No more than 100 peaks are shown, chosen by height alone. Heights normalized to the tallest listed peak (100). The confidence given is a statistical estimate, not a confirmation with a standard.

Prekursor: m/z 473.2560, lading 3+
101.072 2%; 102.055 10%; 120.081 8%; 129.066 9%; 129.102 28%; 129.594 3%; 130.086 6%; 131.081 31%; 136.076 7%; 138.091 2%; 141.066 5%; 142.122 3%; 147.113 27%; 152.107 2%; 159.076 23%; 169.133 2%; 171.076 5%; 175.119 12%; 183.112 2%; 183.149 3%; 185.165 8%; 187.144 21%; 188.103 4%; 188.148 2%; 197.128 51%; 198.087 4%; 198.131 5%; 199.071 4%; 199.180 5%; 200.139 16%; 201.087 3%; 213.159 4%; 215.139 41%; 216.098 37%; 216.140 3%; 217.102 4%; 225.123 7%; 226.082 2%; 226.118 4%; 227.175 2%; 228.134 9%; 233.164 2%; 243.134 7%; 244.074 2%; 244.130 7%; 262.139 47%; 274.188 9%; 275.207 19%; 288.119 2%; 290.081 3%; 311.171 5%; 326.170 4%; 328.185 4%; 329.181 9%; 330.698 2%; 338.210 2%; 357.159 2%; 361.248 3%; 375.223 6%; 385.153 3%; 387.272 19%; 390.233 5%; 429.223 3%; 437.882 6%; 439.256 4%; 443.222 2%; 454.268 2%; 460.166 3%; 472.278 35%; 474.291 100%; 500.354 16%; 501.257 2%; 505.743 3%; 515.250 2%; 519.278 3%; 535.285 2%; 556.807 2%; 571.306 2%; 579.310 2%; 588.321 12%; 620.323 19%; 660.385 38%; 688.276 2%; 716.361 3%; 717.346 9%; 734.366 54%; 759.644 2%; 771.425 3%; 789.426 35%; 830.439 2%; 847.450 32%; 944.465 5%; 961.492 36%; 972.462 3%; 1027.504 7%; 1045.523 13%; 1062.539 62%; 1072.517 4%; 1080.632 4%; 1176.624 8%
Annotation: [(147.113, "y1"), (275.207, "y2"), (390.233, "y3"), (519.278, "y4"), (620.323, "y5"), (734.366, "y6"), (847.450, "y7"), (961.492, "y8"), (1062.539, "y9"), (588.321, "y10++"), (243.134, "b2"), (571.306, "b5"), (129.102, "y1-H2O"), (130.086, "y1-NH3"), (129.594, "y2-NH3++"), (716.361, "y6-H2O"), (717.346, "y6-NH3"), (944.465, "y8-NH3"), (1045.523, "y9-NH3"), (579.310, "y10-H2O++"), (225.123, "b2-H2O"), (338.210, "b3-H2O"), (439.256, "b4-H2O"), (102.055, "a1"), (215.139, "a2"), (311.171, "int(LTN-H2O)"), (329.181, "int(LTN)"), (443.222, "int(TNIN)"), (460.166, "int(NTED)"), (216.140, "a2 isotope")]
Putative peptide: ELLTNINTEDKK
Conf.: firm, 99%
Mods: none
Chemical formula: C60H104N16O23
Calculated mass: 1416.7460 Da
Mass error: +0.1 ppm
Share of listed intensity explained: 39%
Bond coverage: 10 of 11
Source protein: N-acetylmuramic acid 6-phosphate etherase (murQ, A0A1M5J499)
Protein positions: 24-35
Neutral mass: 1416.746 Da

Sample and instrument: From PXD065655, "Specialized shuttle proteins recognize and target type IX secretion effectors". organism=Flavobacterium johnsoniae. Sample conditions: strain: CJ1827 (streptomycin-resistant derivative of ATCC 17061); material: cell lysate; medium: Casitone Yeast Extract (CYE); extract: anti-GFP co-immunoprecipitation after DSSO cross-linking. Cleaved with trypsin. The spectra were recorded on Q Exactive Plus. Fragment m/z values are singly charged equivalents where a charge could be assigned, and as recorded otherwise.